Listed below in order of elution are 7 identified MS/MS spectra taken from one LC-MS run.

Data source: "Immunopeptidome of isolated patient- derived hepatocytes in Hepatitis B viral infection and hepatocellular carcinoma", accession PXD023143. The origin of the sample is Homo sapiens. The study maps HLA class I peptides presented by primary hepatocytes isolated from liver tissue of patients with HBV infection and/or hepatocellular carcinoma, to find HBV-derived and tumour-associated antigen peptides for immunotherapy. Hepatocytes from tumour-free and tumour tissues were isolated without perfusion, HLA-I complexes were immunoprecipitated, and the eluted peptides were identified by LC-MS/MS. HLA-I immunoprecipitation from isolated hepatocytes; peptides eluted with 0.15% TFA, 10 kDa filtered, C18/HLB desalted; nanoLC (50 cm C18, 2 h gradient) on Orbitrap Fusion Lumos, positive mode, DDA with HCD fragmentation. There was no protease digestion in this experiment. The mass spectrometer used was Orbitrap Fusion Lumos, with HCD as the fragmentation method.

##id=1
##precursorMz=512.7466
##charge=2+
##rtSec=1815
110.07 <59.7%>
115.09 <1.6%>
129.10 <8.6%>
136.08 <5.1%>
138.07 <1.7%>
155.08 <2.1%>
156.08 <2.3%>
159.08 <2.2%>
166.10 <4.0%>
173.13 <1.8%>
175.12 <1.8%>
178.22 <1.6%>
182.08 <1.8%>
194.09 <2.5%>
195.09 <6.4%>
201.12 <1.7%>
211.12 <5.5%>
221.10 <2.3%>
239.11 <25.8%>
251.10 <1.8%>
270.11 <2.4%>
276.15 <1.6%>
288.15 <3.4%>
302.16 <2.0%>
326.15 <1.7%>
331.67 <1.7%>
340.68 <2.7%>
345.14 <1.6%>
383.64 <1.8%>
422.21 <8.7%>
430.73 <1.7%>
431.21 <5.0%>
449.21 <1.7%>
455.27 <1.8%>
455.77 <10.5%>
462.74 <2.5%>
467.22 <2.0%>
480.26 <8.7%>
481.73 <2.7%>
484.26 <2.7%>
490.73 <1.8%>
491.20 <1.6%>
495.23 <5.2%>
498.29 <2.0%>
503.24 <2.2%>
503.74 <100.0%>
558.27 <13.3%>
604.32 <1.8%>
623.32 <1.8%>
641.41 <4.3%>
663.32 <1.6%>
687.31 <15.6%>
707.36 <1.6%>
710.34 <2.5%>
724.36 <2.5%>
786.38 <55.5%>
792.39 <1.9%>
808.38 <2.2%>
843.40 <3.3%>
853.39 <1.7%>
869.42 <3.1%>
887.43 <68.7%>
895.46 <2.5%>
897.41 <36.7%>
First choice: HTVEGRYY - high
PTMs: none
Calculated mass: 1023.4774 Da
Intensity explained: 70%
Bonds covered: 6 of 7
Species: Homo sapiens
Order taken from the database: G5-R6
Peak assignments:
  503.74 p-H2O 2+
  887.43 y7
  110.07 imm. H
  786.38 y6
  239.11 b2
  687.31 y5
  558.27 y4
  422.21 b7 2+
  211.12 a2
  136.08 imm. Y
  869.42 y7-H2O
  340.68 b6 2+
  221.10 b2-H2O
  467.22 b4
  173.13 int TV-CO
  182.08 y1
  449.21 b4-H2O
  331.67 b6-H2O 2+
  201.12 int TV
  345.14 y2
  663.32 b6-NH3

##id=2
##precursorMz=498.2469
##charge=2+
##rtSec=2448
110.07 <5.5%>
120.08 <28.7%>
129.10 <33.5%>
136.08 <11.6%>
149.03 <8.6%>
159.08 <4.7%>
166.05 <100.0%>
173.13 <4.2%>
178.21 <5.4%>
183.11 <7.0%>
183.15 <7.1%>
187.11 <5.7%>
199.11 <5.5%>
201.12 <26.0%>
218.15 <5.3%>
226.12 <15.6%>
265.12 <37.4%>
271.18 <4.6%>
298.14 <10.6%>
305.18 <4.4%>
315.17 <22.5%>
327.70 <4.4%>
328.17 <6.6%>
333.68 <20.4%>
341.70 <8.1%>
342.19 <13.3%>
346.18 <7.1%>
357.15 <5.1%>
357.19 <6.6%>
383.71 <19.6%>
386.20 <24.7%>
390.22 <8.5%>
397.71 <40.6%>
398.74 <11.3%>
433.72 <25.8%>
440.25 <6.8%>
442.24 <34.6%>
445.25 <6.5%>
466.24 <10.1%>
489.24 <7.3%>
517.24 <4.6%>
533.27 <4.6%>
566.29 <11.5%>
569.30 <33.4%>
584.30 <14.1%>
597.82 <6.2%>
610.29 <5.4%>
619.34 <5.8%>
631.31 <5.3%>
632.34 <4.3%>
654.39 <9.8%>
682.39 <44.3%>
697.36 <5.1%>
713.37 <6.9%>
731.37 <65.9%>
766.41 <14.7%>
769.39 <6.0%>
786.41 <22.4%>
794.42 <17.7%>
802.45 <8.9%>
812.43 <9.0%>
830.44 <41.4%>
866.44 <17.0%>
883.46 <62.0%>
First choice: KAADPTFVM[+15.9949] - high
PTMs: oxidation on M9
Calculated mass: 994.4794 Da
Intensity explained: 42%
Bonds covered: 5 of 8
Species: Homo sapiens
Order taken from the database: K1-A3, P5-T6
Peak assignments:
  166.05 y1
  731.37 b7
  830.44 b8
  265.12 y2
  120.08 imm. F
  201.12 y2-CH4SO
  386.20 b4
  584.30 b6
  566.29 b6-H2O
  466.24 p-CH4SO 2+
  812.43 b8-H2O
  802.45 a8
  489.24 p-H2O 2+
  346.18 int PTF
  183.11 b2-NH3
  713.37 b7-H2O
  357.19 b7-H2O 2+
  328.17 int PTF-H2O
  445.25 int PTFV
  610.29 y5
  271.18 b3

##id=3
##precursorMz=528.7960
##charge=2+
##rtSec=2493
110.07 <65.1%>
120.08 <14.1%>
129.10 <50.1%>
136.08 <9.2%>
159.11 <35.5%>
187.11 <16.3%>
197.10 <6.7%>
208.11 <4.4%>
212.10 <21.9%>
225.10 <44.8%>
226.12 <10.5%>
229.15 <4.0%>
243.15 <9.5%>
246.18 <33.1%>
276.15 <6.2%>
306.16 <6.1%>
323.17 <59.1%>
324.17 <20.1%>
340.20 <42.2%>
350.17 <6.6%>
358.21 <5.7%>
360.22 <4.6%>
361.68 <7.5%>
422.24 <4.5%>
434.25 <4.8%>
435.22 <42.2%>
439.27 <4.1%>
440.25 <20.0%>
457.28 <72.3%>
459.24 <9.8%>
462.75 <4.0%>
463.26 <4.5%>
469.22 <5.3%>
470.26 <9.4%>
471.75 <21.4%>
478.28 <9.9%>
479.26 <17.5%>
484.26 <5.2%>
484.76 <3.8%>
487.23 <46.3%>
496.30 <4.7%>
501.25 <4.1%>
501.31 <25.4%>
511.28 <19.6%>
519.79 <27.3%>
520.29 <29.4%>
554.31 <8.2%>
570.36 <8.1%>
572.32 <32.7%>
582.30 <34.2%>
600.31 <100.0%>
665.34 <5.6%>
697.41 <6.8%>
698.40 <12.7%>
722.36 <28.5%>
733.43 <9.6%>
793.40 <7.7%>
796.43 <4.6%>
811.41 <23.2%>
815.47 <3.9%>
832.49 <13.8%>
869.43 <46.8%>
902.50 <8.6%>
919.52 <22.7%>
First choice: HSVYIPNKV - high
PTMs: none
Calculated mass: 1055.5764 Da
Intensity explained: 65%
Bonds covered: 8 of 8
Species: Homo sapiens
Order taken from the database: none
Peak assignments:
  600.31 b5
  457.28 y4
  110.07 imm. H
  487.23 b4
  225.10 b2
  340.20 int PNK
  159.11 int SV-CO
  582.30 b5-H2O
  246.18 y2
  572.32 a5
  520.29 p-NH3 2+
  519.79 p-H2O 2+
  811.41 b7
  919.52 y8
  212.10 int PN
  324.17 b3
  440.25 y4-NH3
  187.11 int SV
  832.49 y7
  459.24 a4
  733.43 y6
  243.15 int NK
  470.26 b8 2+
  136.08 imm. Y
  902.50 y8-NH3
  570.36 y5
  793.40 b7-H2O
  197.10 a2
  350.17 int SVY
  306.16 b3-H2O
  469.22 b4-H2O
  360.22 y3
  463.26 int SVYI
  439.27 y4-H2O
  229.15 y2-NH3
  815.47 y7-NH3

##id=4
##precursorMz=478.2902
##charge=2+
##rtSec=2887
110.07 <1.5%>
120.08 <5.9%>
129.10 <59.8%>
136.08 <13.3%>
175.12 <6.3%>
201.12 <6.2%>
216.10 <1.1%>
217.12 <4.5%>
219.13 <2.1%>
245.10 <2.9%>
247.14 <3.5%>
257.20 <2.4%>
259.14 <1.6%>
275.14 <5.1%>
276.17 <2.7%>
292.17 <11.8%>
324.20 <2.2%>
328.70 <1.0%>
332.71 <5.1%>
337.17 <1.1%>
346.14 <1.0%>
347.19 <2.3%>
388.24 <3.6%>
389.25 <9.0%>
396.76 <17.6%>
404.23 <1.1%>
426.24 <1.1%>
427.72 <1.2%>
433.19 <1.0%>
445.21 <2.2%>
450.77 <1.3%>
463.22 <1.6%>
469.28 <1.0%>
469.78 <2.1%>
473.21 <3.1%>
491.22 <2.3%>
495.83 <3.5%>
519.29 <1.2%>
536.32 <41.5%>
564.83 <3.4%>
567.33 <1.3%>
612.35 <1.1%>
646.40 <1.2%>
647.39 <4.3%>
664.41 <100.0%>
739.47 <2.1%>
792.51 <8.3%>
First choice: YKKFLTR - fairly high
PTMs: none
Calculated mass: 954.5651 Da
Intensity explained: 69%
Bonds covered: 6 of 6
Order taken from the database: none
Peak assignments:
  664.41 y5
  536.32 y4
  396.76 y6 2+
  136.08 imm. Y
  292.17 b2
  389.25 y3
  792.51 y6
  175.12 y1
  120.08 imm. F
  275.14 b2-NH3
  332.71 y5 2+
  647.39 y5-NH3
  388.24 y6-NH3 2+
  276.17 y2
  257.20 int KK
  324.20 y5-NH3 2+
  469.78 p-NH3 2+
  259.14 y2-NH3
  567.33 b4
  646.40 y5-H2O
  519.29 y4-NH3
  469.28 p-H2O 2+

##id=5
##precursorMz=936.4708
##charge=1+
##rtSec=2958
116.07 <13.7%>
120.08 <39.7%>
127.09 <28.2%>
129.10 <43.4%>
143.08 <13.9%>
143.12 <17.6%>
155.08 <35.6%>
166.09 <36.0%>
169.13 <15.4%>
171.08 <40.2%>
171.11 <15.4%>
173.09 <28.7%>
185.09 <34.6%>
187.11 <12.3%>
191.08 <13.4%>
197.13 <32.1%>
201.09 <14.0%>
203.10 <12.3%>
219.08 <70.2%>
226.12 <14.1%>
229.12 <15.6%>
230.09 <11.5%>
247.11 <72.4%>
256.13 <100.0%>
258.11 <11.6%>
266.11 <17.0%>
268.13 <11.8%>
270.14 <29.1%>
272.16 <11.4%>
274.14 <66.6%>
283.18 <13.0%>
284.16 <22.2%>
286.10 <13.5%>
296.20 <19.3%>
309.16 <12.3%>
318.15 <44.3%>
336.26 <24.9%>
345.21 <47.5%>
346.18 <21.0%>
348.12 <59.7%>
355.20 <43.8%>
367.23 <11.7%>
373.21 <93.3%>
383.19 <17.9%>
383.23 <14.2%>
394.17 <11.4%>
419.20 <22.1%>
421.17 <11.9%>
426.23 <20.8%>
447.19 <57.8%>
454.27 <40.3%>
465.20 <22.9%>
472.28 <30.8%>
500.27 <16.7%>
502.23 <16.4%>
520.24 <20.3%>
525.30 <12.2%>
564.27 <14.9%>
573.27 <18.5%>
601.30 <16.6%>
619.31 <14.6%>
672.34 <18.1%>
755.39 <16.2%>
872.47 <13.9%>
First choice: TTAVVM[+15.9949]AEV - high
PTMs: oxidation on M6
Calculated mass: 935.4634 Da
Intensity explained: 39%
Bonds covered: 5 of 8
Species: Homo sapiens
Order taken from the database: A7-V9
Peak assignments:
  373.21 b4
  274.14 b3
  348.12 int M[+15.9949]AE
  447.19 y4-H2O
  345.21 a4
  318.15 int VM[+15.9949]A
  355.20 b4-H2O
  454.27 b5-H2O
  472.28 b5
  465.20 y4
  346.18 int VVM[+15.9949]
  672.34 b7-H2O
  500.27 y5-CH4SO
  601.30 b6-H2O
  755.39 b8-CH4SO
  229.12 y2-H2O
  564.27 y5
  619.31 b6
  872.47 p-CH4SO
  203.10 b2
  272.16 int TAV

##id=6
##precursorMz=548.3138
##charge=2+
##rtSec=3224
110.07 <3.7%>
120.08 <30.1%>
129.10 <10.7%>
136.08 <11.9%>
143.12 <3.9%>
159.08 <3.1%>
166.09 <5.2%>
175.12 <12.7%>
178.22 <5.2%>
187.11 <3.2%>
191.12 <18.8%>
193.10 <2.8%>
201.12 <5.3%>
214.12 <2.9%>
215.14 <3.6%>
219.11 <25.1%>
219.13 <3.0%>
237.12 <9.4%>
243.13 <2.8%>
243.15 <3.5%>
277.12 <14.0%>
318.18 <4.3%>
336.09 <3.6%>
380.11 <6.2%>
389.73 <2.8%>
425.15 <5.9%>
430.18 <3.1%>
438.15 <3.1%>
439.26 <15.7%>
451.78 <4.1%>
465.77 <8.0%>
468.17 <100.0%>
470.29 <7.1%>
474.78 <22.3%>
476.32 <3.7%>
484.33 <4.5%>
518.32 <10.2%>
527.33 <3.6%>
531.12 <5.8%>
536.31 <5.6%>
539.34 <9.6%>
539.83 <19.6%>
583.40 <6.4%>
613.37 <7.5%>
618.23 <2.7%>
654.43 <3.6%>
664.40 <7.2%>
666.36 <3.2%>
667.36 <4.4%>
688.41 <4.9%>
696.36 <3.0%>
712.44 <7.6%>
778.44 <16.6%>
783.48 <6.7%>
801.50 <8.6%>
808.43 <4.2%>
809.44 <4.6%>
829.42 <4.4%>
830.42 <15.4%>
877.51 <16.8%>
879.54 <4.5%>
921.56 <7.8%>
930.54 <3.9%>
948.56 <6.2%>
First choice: FAVNKKIEF - high
PTMs: none
Calculated mass: 1094.6124 Da
Intensity explained: 38%
Bonds covered: 8 of 8
Species: Homo sapiens
Order taken from the database: none
Peak assignments:
  120.08 imm. F
  219.11 b2
  474.78 y8 2+
  191.12 a2
  877.51 y7
  778.44 y6
  439.26 y7 2+
  277.12 y2-H2O
  801.50 b7
  465.77 b8 2+
  664.40 y5
  948.56 y8
  536.31 y4
  166.09 y1
  688.41 b6
  484.33 int NKKI
  318.18 b3
  930.54 b8
  389.73 y6 2+

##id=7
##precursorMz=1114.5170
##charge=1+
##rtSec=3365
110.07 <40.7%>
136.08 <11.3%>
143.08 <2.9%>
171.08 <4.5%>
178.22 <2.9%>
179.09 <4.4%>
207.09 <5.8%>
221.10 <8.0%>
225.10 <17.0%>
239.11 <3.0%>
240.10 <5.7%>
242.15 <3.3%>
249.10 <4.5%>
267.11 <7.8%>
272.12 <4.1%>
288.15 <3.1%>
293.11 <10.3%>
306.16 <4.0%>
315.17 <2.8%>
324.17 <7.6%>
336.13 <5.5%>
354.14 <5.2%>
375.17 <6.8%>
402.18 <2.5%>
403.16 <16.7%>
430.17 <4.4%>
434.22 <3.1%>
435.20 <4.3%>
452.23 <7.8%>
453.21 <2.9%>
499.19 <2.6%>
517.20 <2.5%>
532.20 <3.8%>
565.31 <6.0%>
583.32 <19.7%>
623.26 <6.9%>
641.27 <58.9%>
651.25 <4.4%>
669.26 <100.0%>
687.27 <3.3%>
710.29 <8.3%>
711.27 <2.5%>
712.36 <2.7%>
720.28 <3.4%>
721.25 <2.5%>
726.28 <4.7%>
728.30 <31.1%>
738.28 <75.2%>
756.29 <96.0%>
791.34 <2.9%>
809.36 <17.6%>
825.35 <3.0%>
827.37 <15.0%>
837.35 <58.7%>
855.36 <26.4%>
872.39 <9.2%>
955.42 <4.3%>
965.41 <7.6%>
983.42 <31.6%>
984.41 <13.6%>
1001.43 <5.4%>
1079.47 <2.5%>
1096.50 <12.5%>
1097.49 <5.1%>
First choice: [-17.0265]-QQYEHSVQI - high
PTMs: cyclisation to pyroglutamate on the N-terminus
Calculated mass: 1113.5091 Da
Intensity explained: 85%
Bonds covered: 7 of 8
Species: Homo sapiens
Order taken from the database: Q1-Q2
Peak assignments:
  669.26 b5
  756.29 b6
  738.28 b6-H2O
  641.27 a5
  837.35 b7-H2O
  110.07 imm. H
  983.42 b8
  728.30 a6
  855.36 b7
  583.32 y5
  225.10 int HS
  403.16 b3
  827.37 a7
  1096.50 p-H2O
  136.08 imm. Y
  293.11 int YE
  452.23 int HSVQ
  267.11 int EH
  965.41 b8-H2O
  324.17 int HSV
  375.17 a3
  565.31 y5-H2O
  207.09 int HS-H2O
  240.10 b2
  336.13 int EHS-H2O
  354.14 int EHS
  1097.49 p-NH3
  249.10 int EH-H2O
  430.17 int YEH
  651.25 b5-H2O
  955.42 a8
  306.16 int HSV-H2O
  532.20 b4
  242.15 y2-H2O
  239.11 int EH-CO
  453.21 int EHSV
  315.17 int SVQ
  712.36 y6
  517.20 int YEHS